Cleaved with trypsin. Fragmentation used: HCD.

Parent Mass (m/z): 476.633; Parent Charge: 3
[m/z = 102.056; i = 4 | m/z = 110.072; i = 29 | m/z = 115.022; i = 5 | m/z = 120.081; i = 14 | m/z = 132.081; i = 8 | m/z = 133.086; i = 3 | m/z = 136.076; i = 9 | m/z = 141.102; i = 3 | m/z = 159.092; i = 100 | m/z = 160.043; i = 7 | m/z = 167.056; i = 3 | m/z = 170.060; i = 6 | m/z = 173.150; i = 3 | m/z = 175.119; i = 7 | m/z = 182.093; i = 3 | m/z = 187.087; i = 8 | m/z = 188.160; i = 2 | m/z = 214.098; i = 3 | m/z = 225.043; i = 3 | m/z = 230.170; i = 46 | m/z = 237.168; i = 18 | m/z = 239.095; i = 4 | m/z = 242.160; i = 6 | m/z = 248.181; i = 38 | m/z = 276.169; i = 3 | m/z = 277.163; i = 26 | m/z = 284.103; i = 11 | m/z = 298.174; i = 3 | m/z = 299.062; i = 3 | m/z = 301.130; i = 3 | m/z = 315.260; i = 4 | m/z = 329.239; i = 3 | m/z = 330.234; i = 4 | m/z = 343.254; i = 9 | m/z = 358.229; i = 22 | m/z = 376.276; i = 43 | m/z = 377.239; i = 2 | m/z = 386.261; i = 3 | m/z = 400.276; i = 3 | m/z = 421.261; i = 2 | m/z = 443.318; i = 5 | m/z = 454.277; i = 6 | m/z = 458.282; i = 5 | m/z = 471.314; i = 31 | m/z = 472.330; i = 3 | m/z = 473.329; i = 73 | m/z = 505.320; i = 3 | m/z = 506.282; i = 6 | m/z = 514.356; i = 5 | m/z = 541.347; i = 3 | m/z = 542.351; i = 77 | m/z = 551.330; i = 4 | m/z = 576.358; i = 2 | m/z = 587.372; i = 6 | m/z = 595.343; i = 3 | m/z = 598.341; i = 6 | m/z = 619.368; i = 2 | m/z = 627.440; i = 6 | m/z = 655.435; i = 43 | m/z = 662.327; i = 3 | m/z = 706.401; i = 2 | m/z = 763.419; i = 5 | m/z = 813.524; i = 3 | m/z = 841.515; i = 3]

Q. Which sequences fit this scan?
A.
- [TMT6plex]-QLALWNPK[TMT6plex], 0.99

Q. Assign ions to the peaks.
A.
imm(W) 159.092
b3 542.351
y2 473.329
tag ion 230.170
y1 376.276
b4 655.435
b2 471.314
b1 358.229
y2²⁺ 237.168
a4 627.440
y3 587.372
a2 443.318
a3 514.356
a1 330.234
WN internal 301.130
b5 841.515
a5 813.524

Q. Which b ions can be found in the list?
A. b1, b2, b3, b4 and b5.

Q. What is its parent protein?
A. Coronin-1C (CORO1C, Q9ULV4), residues 244 to 251.

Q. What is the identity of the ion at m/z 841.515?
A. m/z: 841.515 | Ion: b5 | Description: the first 5 residues (QLALW), charge 1+